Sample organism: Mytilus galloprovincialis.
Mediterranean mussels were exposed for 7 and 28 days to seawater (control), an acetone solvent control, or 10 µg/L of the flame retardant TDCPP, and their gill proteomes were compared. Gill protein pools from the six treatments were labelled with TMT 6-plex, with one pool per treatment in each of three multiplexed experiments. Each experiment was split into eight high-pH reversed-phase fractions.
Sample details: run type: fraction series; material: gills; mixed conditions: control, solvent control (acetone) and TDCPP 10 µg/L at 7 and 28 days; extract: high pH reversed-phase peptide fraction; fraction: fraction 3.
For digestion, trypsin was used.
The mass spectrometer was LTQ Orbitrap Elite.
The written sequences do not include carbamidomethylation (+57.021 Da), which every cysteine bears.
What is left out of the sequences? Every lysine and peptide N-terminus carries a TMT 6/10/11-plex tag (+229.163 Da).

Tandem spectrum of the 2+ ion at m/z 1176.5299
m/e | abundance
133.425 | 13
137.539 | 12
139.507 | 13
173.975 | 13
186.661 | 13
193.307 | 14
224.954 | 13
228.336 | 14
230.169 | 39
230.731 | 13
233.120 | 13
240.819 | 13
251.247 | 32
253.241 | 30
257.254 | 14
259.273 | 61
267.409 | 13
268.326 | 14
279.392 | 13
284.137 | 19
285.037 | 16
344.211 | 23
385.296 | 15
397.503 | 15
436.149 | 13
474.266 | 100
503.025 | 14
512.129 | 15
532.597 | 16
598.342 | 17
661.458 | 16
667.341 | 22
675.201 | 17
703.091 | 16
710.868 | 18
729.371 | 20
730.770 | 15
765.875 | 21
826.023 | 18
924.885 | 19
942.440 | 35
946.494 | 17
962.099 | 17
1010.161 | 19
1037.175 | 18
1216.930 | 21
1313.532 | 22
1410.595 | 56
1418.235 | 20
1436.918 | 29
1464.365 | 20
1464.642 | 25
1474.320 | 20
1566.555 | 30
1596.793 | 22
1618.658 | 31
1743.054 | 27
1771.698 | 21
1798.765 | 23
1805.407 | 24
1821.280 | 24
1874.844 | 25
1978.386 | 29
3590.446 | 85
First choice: NPDNSGQPWCYTNDPTTR
Reliability: 60%
Competing matches: none found
Observed mass: 2351.045 Da
Identified fragments: 230.17 (intact tag), 344.21 (b1+), 474.27 (y4+), 942.44 (b7+), 1313.53 (y10+), 1410.60 (y11+)